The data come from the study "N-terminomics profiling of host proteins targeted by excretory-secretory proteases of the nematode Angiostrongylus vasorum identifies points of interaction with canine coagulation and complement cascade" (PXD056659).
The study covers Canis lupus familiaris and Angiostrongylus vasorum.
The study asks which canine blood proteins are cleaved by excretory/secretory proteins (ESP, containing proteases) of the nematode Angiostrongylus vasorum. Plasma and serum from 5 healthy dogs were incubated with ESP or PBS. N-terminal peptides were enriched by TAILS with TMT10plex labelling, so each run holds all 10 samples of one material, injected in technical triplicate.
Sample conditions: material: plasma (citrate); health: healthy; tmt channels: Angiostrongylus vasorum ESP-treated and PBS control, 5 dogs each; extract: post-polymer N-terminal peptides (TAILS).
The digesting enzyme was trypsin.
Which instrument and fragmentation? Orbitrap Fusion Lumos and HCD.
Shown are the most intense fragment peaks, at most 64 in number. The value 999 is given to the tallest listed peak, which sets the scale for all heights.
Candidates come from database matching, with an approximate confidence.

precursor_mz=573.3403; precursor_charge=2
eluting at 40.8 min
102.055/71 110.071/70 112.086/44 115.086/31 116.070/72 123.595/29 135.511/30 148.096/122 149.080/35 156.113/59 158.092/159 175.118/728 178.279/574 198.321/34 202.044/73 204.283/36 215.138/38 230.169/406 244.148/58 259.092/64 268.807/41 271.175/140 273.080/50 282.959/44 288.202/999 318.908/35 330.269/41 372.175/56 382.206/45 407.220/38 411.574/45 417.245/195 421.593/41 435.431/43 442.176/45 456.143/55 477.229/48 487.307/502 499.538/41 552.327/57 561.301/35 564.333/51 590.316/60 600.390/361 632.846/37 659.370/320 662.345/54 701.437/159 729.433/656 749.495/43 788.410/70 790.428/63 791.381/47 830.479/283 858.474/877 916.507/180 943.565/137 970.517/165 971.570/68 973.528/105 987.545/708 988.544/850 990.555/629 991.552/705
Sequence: K(tmt)ELEELR
Assignment confidence: moderate, 75%
Alternative assignments: none found
Observed mass: 1144.666 Da
Annotated peaks: 102.055 imm E, 112.086 imm R-NH3, 158.092 y1-NH3, 175.118 y1, 230.169 intact tag, 259.092 int EE, 271.175 y2-NH3, 288.202 y2, 330.269 a1, 372.175 int ELE, 417.245 y3, 487.307 b2, 564.333 precursor-H2O^2, 600.390 b3, 659.370 y5, 701.437 a4, 729.433 b4, 788.410 y6, 830.479 a5, 858.474 b5